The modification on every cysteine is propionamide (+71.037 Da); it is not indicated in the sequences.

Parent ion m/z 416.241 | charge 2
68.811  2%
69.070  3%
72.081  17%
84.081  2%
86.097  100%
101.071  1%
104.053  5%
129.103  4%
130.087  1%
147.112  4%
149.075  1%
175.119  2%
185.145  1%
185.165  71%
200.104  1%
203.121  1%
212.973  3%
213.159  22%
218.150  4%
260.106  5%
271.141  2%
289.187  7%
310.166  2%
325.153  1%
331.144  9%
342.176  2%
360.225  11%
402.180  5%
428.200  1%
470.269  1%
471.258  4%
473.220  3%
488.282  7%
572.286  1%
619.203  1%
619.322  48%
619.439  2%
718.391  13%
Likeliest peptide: IVMQAAAK (almost certain)
Modifications: none
Explained intensity: 93%
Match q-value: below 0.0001
Precursor neutral mass: 830.467 Da
Labelled peaks: imm. V = 72.081, imm. K-17 = 84.081, imm. L/I = 86.097, imm. Q = 101.071, imm. M = 104.053, y1-18 = 129.103, y1-17 = 130.087, y1 = 147.112, a2 = 185.165, internal-QA = 200.104, b2 = 213.159, y2 = 218.150, internal-MQ = 260.106, internal-QAA = 271.141, y3 = 289.187, y6^2 = 310.166, internal-MQA = 331.144, internal-QAAA = 342.176, y4 = 360.225, internal-MQAA = 402.180, y5-17 = 471.258, y5 = 488.282, y6 = 619.322, y7 = 718.391

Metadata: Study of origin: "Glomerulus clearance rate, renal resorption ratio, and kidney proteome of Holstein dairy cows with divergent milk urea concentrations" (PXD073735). Species sampled: Bos taurus. Sample details: strain: German Holstein; material: kidney cortex and medulla; medium: total mixed ration, 15% crude protein. The digest was prepared with trypsin. Instrument | Q Exactive HF.